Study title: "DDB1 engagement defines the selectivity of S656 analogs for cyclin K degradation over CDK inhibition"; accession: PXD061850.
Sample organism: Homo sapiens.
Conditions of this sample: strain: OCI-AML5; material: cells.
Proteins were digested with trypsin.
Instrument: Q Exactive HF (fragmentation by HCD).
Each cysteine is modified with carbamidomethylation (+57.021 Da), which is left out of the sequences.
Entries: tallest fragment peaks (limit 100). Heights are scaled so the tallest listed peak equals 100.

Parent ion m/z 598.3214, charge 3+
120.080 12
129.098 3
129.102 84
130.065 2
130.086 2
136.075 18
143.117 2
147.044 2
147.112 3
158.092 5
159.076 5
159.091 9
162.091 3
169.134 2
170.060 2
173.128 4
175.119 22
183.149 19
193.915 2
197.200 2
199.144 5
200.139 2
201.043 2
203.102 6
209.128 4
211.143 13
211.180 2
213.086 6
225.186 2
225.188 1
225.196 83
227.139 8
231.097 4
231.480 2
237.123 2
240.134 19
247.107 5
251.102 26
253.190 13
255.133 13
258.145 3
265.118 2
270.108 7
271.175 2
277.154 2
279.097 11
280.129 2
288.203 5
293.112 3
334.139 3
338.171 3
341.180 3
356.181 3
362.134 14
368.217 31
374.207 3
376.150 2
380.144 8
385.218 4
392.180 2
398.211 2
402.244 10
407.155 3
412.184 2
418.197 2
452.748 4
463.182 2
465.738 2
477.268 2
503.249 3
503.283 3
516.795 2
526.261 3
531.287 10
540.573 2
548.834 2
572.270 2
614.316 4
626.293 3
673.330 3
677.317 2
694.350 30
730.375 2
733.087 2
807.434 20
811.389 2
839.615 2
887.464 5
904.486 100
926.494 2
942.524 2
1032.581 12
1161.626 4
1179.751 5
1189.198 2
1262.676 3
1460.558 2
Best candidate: (+26)-LLDYTEKPLYENLR
Confidence: 0.90
PTMs: an acetaldehyde adduct on the N-terminus; Monoisotopic mass: 1791.9407 Da; Error: +0.9 ppm; Intensity explained: 67%; Backbone bonds with an ion: 10 of 13; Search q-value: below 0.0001; From protein: Serine/threonine-protein kinase VRK1 (VRK1, Q99986); Protein positions: 308-321; Species: Homo sapiens; Measured neutral mass: 1791.942 Da; Order not shown by the fragments: L1-L2, Y4-T5, Y10-E11
Annotation: y1 175.119, y2 288.203, y3 402.244, y5 694.350, y6 807.434, y7 904.486, y7²⁺ 452.748, y8 1032.581, y8²⁺ 516.795, y9 1161.626, b2 253.190, b3 368.217, y1-NH3 158.092, y2-NH3 271.175, y3-NH3 385.218, y7-NH3 887.464, b5-H2O 614.316, a2 225.196, internal PL-CO 183.149, internal TE-CO 203.102, internal PL 211.143, internal TE-H2O 213.086, internal TE 231.097, internal YT-CO 237.123, internal EK-H2O 240.134, internal YT-H2O 247.107, internal DY-CO 251.102, internal EK 258.145, internal YT 265.118, internal LY 277.154, internal DY 279.097, internal YE 293.112, internal DYT-H2O 362.134, internal PLY 374.207, internal DYT 380.144, internal LDY 392.180, internal YEN 407.155, internal PLYE 503.249, internal PLYENL 730.375, Y immonium 136.075